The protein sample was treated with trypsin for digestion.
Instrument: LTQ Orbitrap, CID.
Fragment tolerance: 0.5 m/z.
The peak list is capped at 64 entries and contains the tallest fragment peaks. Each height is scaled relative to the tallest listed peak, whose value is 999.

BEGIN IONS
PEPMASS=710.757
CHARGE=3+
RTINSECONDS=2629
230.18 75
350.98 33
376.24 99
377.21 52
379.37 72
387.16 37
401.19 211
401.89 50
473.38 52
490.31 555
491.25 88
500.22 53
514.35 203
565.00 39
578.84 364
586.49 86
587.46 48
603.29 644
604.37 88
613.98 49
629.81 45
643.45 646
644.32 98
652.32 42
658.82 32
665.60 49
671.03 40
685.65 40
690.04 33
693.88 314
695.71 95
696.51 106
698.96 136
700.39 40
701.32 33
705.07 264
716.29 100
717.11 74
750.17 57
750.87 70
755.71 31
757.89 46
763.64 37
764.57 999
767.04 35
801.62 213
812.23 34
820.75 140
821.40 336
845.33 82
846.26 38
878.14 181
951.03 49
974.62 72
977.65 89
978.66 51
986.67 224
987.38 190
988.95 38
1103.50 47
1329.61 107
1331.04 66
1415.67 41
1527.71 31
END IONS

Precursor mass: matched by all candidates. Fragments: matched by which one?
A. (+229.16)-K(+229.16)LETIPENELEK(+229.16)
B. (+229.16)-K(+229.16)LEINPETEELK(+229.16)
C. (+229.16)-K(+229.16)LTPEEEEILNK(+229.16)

Candidate C, (+229.16)-K(+229.16)LTPEEEEILNK(+229.16). Matched b and y ion counts: 6 for A, 8 for B and 21 for C.

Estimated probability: 0.99
Peak annotations: 376.24 is y1, 401.19 is b3^2, 490.31 is y2, 491.25 is y2+i, 514.35 is b5^2, 578.84 is b6^2, 603.29 is y3, 604.37 is y3+i, 643.45 is b7^2, 665.60 is y9^2, 698.96 is b8-18^2, 700.39 is b2, 705.07 is p-18^3, 716.29 is y10^2 or y4, 764.57 is b9^2, 801.62 is b3, 821.40 is b10^2, 845.33 is y5, 846.26 is y5+i, 878.14 is b11^2, 974.62 is y6, 1103.50 is y7, 1329.61 is y9, 1527.71 is b9